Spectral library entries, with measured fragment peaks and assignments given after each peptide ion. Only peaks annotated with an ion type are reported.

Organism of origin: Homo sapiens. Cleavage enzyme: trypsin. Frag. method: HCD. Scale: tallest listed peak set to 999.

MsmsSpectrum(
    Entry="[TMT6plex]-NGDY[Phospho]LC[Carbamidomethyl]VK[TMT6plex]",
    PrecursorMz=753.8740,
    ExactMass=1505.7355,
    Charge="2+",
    masses=np.array([230.1694,704.8846,376.2744,516.2603,745.3590,744.8668,344.2118,635.3726,475.3426,991.4830,216.0413,1032.3999,1163.5300,316.2165,1131.4667,136.0752,401.2332,748.4575]),
    heights=np.array([999,502,449,440,281,247,246,209,135,110,103,98,96,95,91,91,79,75]),
    label=["tag ion","prec-H3PO4++","y1","b3","prec-NH3++","prec-H2O++","b1","y3","y2","y5","imm(Y(ph))","b6","y7","a1","b7","imm(Y)","b2","y4"]
)
Estimated probability: 99%

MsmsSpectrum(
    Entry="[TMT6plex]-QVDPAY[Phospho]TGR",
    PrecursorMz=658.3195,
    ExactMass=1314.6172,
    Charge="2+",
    masses=np.array([744.3057,572.3228,175.1186,358.2278,230.1695,330.2327,158.0922,740.4112,457.2957,216.0416,232.1403,412.1255,112.0870,649.3089,649.8016,333.1875,726.2953,215.1137,316.1608,609.3265,958.3986,429.3009,983.4404,859.3315]),
    heights=np.array([999,736,358,303,211,110,100,92,88,88,87,51,48,44,43,43,41,39,39,39,36,35,35,33]),
    label=["y6","b3","y1","b1","tag ion","a1","y1-NH3","b5","b2","imm(Y(ph))","y2","internal PAY[Phospho]","imm(R-NH3)","prec-H2O++","prec-NH3++","y3","y6-H2O","y2-NH3","y3-NH3","prec-H3PO4++","y8","a2","b6","y7"]
)
Estimated probability: 90%

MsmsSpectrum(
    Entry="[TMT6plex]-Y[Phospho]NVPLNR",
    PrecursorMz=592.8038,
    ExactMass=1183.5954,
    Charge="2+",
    masses=np.array([686.3088,175.1185,587.2408,658.3140,499.2968,230.1695,584.2899,272.1343,158.0921,482.2701,112.0869,896.4434,289.1612,183.1486,543.8143,583.7968,1010.4859,473.1985,598.3641,325.1859,216.0410,712.4067,868.4483,559.2433,445.2023,211.1435]),
    heights=np.array([999,899,554,490,437,411,309,245,244,222,208,196,162,135,133,125,115,107,100,100,89,80,78,70,67,64]),
    label=["b3","y1","b2","a3","y4","tag ion","prec-NH3++","y2-NH3","y1-NH3","y4-NH3","imm(R-NH3)","b5","y2","internal PL-CO","prec-H3PO4++","prec-H2O++","b6","b1","y5","internal PLN","imm(Y(ph))","y6","a5","a2","a1","internal PL"]
)
Estimated probability: 99%

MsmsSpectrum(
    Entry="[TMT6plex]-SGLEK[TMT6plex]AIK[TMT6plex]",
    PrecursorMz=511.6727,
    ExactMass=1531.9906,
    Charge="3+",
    masses=np.array([230.1703,376.2756,487.3082,489.3600,560.3971,522.8270,374.2238,579.3674,608.9048,317.2023,102.0554,289.2074,1044.6434]),
    heights=np.array([999,542,298,277,263,230,127,115,97,90,69,59,55]),
    label=["tag ion","y1","b3","y2","y3","b6++","b2","b7++","y7++","b1","imm(E)","a1","b6"]
)
Estimated probability: 99%

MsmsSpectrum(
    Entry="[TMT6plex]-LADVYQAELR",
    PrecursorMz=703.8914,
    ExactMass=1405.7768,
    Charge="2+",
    masses=np.array([529.3164,230.1694,175.1184,878.4672,288.2022,136.0752,343.2529,1064.5293,628.3829,315.2581,791.4450,1119.5822,919.5035,993.4969,158.0918,414.2894,102.0549,990.5379,779.3967,112.0868]),
    heights=np.array([999,871,663,402,318,261,246,240,205,195,177,175,172,152,128,121,112,111,102,101]),
    label=["b3","tag ion","y1","y7","y2","imm(Y)","b1","y9","b4","a1","b5","b8","b6","y8","y1-NH3","b2","imm(E)","b7","y6","imm(R-NH3)"]
)
Estimated probability: 99%

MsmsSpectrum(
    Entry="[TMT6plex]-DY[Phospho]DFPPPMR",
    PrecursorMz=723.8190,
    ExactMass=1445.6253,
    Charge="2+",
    masses=np.array([703.2512,175.1185,850.3198,744.3841,597.3160,230.1698,120.0806,500.2617,216.0413,483.2368,345.1963,580.2894,714.8108,822.3238,136.0752,947.3715,386.1842,588.2232,158.0921,1102.4366,674.8300]),
    heights=np.array([999,930,778,765,526,513,317,284,269,209,207,205,202,197,160,154,124,120,115,91,74]),
    label=["b3","y1","b4","y6","y5","tag ion","imm(F)","y4","imm(Y(ph))","y4-NH3","b1","y5-NH3","prec-H2O++","a4","imm(Y)","b5","y3-NH3","b2","y1-NH3","y8","prec-H3PO4++"]
)
Estimated probability: 99%